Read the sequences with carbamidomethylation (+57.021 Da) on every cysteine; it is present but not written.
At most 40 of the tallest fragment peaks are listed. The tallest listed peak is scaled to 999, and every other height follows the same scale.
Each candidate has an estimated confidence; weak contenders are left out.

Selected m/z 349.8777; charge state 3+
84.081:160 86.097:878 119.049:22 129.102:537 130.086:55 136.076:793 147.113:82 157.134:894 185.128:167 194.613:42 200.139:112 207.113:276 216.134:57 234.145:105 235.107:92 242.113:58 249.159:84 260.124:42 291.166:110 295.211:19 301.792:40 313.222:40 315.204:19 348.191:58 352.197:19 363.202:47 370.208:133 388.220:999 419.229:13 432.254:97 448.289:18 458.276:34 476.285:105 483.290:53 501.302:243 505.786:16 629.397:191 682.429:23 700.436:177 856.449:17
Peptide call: ALYAKIPGSK
Conf.: very strong, 99%
Intensity explained: 96%; Bond coverage: 8 of 9; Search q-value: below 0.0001; Protein match: Peptidase A1 domain-containing protein (SMACR_07843, A0A8S8ZLD4); Position in protein: 349-358; Species: Sordaria macrospora
Annotated peaks:
84.081 160 imm(K-NH3)
86.097 878 imm(L/I)
119.049 22 unknown
129.102 537 y1-H2O
130.086 55 y1-NH3
136.076 793 imm(Y)
147.113 82 y1
157.134 894 a2
185.128 167 b2
194.613 42 y4 2+
200.139 112 internal AK
207.113 276 internal YA-CO
216.134 57 y2-H2O
234.145 105 y2
235.107 92 internal YA
242.113 58 internal PGS
249.159 84 unknown
260.124 42 unknown
291.166 110 y3
295.211 19 unknown
301.792 40 unknown
313.222 40 internal AKI
315.204 19 y6 2+
348.191 58 b3
352.197 19 unknown
363.202 47 internal YAK
370.208 133 y4-H2O
388.220 999 y4
419.229 13 b4
432.254 97 y8 2+
448.289 18 unknown
458.276 34 unknown
476.285 105 internal LYAK
483.290 53 y5-H2O
501.302 243 y5
505.786 16 unknown
629.397 191 y6
682.429 23 y7-H2O
700.436 177 y7
856.449 17 unknown

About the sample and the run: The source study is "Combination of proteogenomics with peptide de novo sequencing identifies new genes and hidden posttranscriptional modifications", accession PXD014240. Sample species: Sordaria macrospora. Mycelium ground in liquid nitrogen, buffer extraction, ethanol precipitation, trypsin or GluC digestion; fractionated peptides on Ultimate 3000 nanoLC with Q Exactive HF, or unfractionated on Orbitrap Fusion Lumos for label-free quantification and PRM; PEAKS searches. Recorded for this sample: strain: R19027 (wild type); genotype: wild type; genome: PRJNA391581; material: mycelium; time: 7 days; medium: BMM liquid medium; method: trypsin digestion, pH 8. Peptides were generated by digestion with trypsin.